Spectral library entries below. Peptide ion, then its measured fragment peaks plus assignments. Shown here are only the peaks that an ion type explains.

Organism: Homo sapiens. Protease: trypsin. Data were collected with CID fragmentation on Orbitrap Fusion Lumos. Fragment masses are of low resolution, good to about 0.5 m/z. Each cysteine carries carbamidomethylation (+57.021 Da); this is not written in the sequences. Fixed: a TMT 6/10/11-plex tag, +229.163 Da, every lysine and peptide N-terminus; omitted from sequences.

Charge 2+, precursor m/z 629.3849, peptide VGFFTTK
(301.31 : 18) a1
(329.27 : 31) b1
(376.35 : 24) y1
(386.28 : 17) b2
(477.42 : 23) y2
(505.41 : 15) a3
(533.43 : 39) b3
(534.51 : 4) b3 isotope
(560.47 : 3) y3-H2O
(578.47 : 39) y3
(579.60 : 2) y3 isotope
(620.44 : 18) precursor-H2O++
(652.46 : 8) a4
(680.44 : 26) b4
(681.37 : 2) b4 isotope
(725.53 : 46) y4
(781.51 : 16) b5
(864.56 : 4) b6-H2O
(872.60 : 20) y5
(882.52 : 12) b6
(929.60 : 100) y6
(930.62 : 5) y6 isotope
Probability correct: 99%

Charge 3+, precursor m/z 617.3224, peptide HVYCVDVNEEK
(376.32 : 32) y1
(377.33 : 9) y1 isotope
(395.45 : 10) b4++
(424.50 : 5) y5++
(444.98 : 9) b5++
(466.34 : 3) b2
(487.40 : 3) y2-H2O
(502.60 : 100) b6++
(505.39 : 40) y2
(506.40 : 15) y2 isotope
(552.12 : 72) b7++
(609.19 : 27) b8++
(629.40 : 5) b3
(630.41 : 3) b3 isotope
(634.44 : 19) y3
(673.80 : 76) b9++
(731.42 : 13) y4-NH3
(732.43 : 8) y4-NH3 isotope
(738.27 : 37) b10++
(748.49 : 32) y4
(789.42 : 3) b4
(847.52 : 6) y5
(848.52 : 4) y5 isotope
(888.54 : 5) b5
(962.60 : 3) y6
(1003.52 : 5) b6
(1102.61 : 4) b7
Probability correct: 99%

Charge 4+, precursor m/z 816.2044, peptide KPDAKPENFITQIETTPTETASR
(400.35 : 9) b3++
(434.33 : 4) y4
(563.32 : 5) y5
(614.55 : 4) b5++
(644.04 : 19) b11+++
(664.45 : 4) y6
(686.71 : 77) b12+++
(724.38 : 76) b13+++
(761.45 : 61) y7
(762.44 : 19) y7 isotope
(767.46 : 100) b14+++
(799.55 : 2) b3
(801.05 : 30) b15+++
(834.78 : 9) b16+++
(862.49 : 14) y8
(863.46 : 7) y8 isotope
(914.91 : 24) b10++
(963.57 : 26) y9
(964.70 : 18) y9 isotope
(1029.46 : 27) b12++
(1085.62 : 6) b13++
(1092.58 : 29) y10
(1093.57 : 13) y10 isotope
(1150.59 : 12) b14++
(1205.66 : 8) y11
(1206.67 : 6) y11 isotope
(1232.47 : 5) y20++
Probability correct: 99%

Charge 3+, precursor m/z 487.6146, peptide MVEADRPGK
(343.74 : 35) y4++
(361.22 : 2) b1
(376.32 : 10) y1
(433.33 : 7) y2
(436.84 : 29) y6++
(460.39 : 6) b2
(466.30 : 100) b6++
(481.64 : 12) precursor-H2O+++
(501.36 : 2) y7++
(530.40 : 32) y3
(550.84 : 6) y8++
(589.38 : 18) b3
(590.31 : 2) b3 isotope
(660.47 : 4) b4
(775.44 : 19) b5
(776.47 : 2) b5 isotope
Probability correct: 99%